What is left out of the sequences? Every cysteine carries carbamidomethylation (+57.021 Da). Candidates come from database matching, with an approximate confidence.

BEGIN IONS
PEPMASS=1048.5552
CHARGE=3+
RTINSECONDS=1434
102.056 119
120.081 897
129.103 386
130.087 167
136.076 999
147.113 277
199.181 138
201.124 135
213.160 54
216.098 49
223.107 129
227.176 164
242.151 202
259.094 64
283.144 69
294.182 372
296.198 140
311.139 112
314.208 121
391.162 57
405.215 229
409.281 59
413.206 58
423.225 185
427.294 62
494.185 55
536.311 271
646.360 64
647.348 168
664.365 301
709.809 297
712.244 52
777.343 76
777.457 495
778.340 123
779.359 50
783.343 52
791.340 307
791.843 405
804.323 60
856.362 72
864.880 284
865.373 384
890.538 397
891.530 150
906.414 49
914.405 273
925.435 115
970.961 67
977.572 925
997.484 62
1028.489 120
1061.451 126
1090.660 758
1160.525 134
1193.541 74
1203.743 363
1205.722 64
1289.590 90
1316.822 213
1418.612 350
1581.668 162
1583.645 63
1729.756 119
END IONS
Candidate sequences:
1) SYNEFYKEVEEYFVILISILQLEFK (90%)
Mods: none | Molecular formula: C152H223N29O43 | Matched intensity: 87% | Backbone bonds with an ion: 19 of 24 | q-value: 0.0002 | From protein: Eukaryotic translation initiation factor 3 subunit M (PF3D7_0418200, Q8I1Q5) | Taxon: Plasmodium falciparum | Precursor neutral mass: 3142.644 Da | Order not shown by the fragments: S1-E4, F5-Y6, K7-E8
Identified fragments: 136.08 is imm(Y); 977.57 is y8; 120.08 is imm(F); 1090.66 is y9; 777.46 is y6; 791.84 is b12^2 iso1; 890.54 is y7; 129.10 is y1-18; 294.18 is y2; 1203.74 is y10; 1418.61 is b11; 791.34 is b12^2; 664.37 is y5; 709.81 is b11^2; 864.88 is b13^2; 147.11 is y1; 914.41 is b14^2; 536.31 is y4; 405.22 is y3-18; 1316.82 is y11; 242.15 is int. LQ; 423.23 is y3; 647.35 is y5-17; 130.09 is y1-17; 227.18 is int. IL; 1581.67 is b12; 296.20 is int. LIS-18; 199.18 is int. IL-28; 201.12 is int. IS; 1160.53 is b9; 223.11 is a2; 1061.45 is b8; 314.21 is int. LIS; 102.06 is imm(E); 311.14 is int. FY; 1289.59 is b10; 856.36 is b13-17^2; 283.14 is int. FY-28; 970.96 is b15^2; 259.09 is int. EE; 646.36 is y5-18; 427.29 is int. ILIS; 804.32 is b6; 391.16 is int. NEF; 494.19 is b4; 213.16 is int. VI

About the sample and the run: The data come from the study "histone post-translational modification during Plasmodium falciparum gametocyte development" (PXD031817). The sample was obtained from Plasmodium falciparum 3D7. Enzyme used for proteolysis: trypsin. What were the spectra measured on? Q Exactive Plus.